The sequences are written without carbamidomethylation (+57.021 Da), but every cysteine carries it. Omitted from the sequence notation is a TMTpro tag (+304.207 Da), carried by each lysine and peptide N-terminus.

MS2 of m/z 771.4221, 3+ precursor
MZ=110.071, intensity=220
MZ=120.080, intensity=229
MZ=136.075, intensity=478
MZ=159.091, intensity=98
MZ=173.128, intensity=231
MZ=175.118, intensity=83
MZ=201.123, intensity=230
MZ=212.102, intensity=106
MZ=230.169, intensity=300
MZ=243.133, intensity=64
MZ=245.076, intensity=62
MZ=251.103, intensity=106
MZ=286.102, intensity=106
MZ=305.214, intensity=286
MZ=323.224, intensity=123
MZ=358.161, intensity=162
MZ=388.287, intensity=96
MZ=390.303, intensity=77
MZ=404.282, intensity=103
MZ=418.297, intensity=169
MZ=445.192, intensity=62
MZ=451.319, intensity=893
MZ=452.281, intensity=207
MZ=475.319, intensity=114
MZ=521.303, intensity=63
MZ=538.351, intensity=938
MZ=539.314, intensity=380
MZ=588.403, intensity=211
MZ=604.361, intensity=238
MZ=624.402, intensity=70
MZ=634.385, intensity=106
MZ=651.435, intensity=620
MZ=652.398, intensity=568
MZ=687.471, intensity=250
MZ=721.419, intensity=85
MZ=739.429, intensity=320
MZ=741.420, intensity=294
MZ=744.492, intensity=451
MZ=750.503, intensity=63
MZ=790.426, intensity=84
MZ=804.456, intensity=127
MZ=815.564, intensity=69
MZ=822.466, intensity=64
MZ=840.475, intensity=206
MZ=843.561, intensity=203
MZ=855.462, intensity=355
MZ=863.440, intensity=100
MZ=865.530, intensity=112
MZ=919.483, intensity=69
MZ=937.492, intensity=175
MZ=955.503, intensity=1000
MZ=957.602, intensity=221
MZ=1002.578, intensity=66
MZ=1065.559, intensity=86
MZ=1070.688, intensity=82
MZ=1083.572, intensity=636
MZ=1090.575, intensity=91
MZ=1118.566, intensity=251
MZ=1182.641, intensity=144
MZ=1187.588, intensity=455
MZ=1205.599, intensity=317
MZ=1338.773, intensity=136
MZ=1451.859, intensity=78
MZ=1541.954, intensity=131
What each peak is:
| m/z | ion |
|---|---|
| 120.080 | Imm-F |
| 136.075 | Imm-Y |
| 173.128 | internal SI-CO |
| 201.123 | internal SI |
| 243.133 | internal LE |
| 245.076 | internal ED |
| 251.103 | internal YS |
| 305.214 | intact tag |
| 358.161 | internal LED |
| 445.192 | internal SLED |
| 451.319 | y1 |
| 452.281 | b1 |
| 521.303 | b2-H2O |
| 538.351 | y2 |
| 539.314 | b2 |
| 624.402 | a3 |
| 634.385 | b3-H2O |
| 651.435 | y3 |
| 652.398 | b3 |
| 721.419 | b4-H2O |
| 739.429 | b4 |
| 750.503 | y4 |
| 822.466 | b5-H2O |
| 840.475 | b5 |
| 865.530 | y5 |
| 937.492 | b6-H2O |
| 955.503 | b6 |
| 1090.575 | a7 |
| 1118.566 | b7 |
| 1187.588 | b8-H2O |
| 1205.599 | b8 |
Interpretation: FSISTDYSLEDVLSK - 0.99
PTMs: only the fixed ones
Formula: C92[13C]14H168N18[15N]4O34
Precursor mass error: +0.0 ppm
Bond coverage: 13 of 14
Source protein: Serine protease inhibitor A3N (Serpina3n, Q91WP6)
Organism: Mus musculus
Neutral mass: 2311.244 Da

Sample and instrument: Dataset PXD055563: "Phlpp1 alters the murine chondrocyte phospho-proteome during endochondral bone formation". The origin of the sample is Mus musculus. Recorded for this sample: material: chondrocytes; extract: total protein (unenriched); fraction: 10. Enzymatic digestion was performed using trypsin. Data were collected on Orbitrap Fusion Lumos.